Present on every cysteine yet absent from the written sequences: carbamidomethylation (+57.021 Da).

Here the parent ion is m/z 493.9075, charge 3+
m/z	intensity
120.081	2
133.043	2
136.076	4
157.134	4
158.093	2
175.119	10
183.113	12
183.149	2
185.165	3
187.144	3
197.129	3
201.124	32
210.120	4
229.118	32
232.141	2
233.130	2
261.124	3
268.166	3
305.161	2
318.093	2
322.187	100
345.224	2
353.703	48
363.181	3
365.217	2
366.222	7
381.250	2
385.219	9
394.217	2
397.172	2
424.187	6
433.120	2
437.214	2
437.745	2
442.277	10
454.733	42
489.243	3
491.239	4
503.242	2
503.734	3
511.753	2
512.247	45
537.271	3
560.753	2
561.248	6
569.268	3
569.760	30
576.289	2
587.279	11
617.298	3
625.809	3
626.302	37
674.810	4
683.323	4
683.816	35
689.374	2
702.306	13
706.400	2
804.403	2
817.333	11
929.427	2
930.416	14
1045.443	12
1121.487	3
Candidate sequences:
- IDLN[+0.9840]N[+0.9840]SDIRDFR | very strong
Modifications: deamidation on N4 and deamidation on N5
Chemical formula: C62H98N18O24
Mass error: +0.4 ppm
Share of listed intensity explained: 73%
Precursor neutral mass: 1478.701 Da
Explained peaks:
120.081	2	imm F
133.043	2	?
136.076	4	?
157.134	4	?
158.093	2	y1-NH3
175.119	10	y1
183.113	12	?
183.149	2	?
185.165	3	?
187.144	3	?
197.129	3	?
201.124	32	a2
210.120	4	?
229.118	32	b2
232.141	2	?
233.130	2	?
261.124	3	?
268.166	3	?
305.161	2	y2-NH3
318.093	2	int N[+0.9840]N[+0.9840]S
322.187	100	y2
345.224	2	?
353.703	48	y5^2+
363.181	3	?
365.217	2	?
366.222	7	?
381.250	2	?
385.219	9	int DIR
394.217	2	?
397.172	2	?
424.187	6	?
433.120	2	int N[+0.9840]N[+0.9840]SD
437.214	2	y3
437.745	2	?
442.277	10	?
454.733	42	y7^2+
489.243	3	?
491.239	4	?
503.242	2	y8-H2O^2+
503.734	3	y8-NH3^2+
511.753	2	?
512.247	45	y8^2+
537.271	3	?
560.753	2	y9-H2O^2+
561.248	6	y9-NH3^2+
569.268	3	?
569.760	30	y9^2+
576.289	2	y4-NH3
587.279	11	?
617.298	3	y10-H2O^2+
625.809	3	?
626.302	37	y10^2+
674.810	4	y11-H2O^2+
683.323	4	?
683.816	35	y11^2+
689.374	2	y5-NH3
702.306	13	?
706.400	2	y5
804.403	2	y6-NH3
817.333	11	?
929.427	2	?
930.416	14	?
1045.443	12	?
1121.487	3	y9-NH3

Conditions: The sample comes from Synechocystis sp. PCC 6803 substr. GT-I. Experimental condition: strain: PCC 6803 substrain GT-I; material: cells; medium: BG-11; setting: turbidostat photobioreactor, artificial day-night light regime, 7% CO2. enzyme=trypsin. Peptides were fragmented with HCD and the spectra were recorded on Q Exactive HF.